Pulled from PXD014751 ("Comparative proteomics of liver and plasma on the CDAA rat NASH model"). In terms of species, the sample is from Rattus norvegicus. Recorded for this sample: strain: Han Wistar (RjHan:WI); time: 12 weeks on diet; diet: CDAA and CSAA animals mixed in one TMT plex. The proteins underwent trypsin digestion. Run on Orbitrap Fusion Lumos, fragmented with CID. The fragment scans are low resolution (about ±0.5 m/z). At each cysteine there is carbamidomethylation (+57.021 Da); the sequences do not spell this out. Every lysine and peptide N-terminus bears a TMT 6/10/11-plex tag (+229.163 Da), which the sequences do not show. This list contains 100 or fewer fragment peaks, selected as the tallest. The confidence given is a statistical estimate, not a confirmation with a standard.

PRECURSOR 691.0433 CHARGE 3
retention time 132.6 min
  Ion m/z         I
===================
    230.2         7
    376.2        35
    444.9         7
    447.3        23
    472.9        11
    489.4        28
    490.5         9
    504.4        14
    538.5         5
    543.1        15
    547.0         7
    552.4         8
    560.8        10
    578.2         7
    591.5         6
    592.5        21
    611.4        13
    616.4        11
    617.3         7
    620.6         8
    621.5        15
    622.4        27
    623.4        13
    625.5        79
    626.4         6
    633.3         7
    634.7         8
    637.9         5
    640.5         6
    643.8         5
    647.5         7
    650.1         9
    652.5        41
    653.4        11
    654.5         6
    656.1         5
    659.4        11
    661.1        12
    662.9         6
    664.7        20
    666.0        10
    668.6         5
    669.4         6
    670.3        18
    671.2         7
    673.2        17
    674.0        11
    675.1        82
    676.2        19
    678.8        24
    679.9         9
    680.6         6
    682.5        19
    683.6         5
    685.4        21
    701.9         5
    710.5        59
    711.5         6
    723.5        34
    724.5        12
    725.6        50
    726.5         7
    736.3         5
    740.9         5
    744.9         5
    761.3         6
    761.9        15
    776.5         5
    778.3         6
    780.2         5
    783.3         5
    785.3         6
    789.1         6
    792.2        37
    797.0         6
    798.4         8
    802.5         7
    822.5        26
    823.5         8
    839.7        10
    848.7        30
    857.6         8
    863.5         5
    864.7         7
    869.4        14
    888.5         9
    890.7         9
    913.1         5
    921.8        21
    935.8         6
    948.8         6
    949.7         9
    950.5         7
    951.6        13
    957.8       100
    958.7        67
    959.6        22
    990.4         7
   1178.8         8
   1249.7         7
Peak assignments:
376.2,y1
447.3,b5++
489.4,y2
490.5,y2 isotope
504.4,b6++
560.8,b7++
616.4,b8-H2O++
622.4,b3
623.4,b3 isotope
625.5,b8++
647.5,y9++
652.5,y3
653.4,y3 isotope
675.1,b9++
685.4,precursor-H2O+++
710.5,b10++
723.5,y4
724.5,y4 isotope
725.6,y10++
778.3,b4
792.2,b11++
822.5,y5
823.5,y5 isotope
848.7,b12++
951.6,y6
990.4,b6-NH3
1178.8,y8
1249.7,b8
Peptide matches:
  NYDRDNIEVAYLK, 0.99
Formula: C87[13C]8H149N21[15N]2O28
Monoisotopic mass: 2070.1151 Da
Backbone bonds with an ion: 10 of 12
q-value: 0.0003
Protein: Insulin-degrading enzyme (Ide, P35559)
Location: 917-929
Protein's organism: Rattus norvegicus
Neutral mass: 2070.108 Da
Cleavage: one end was not made by the enzyme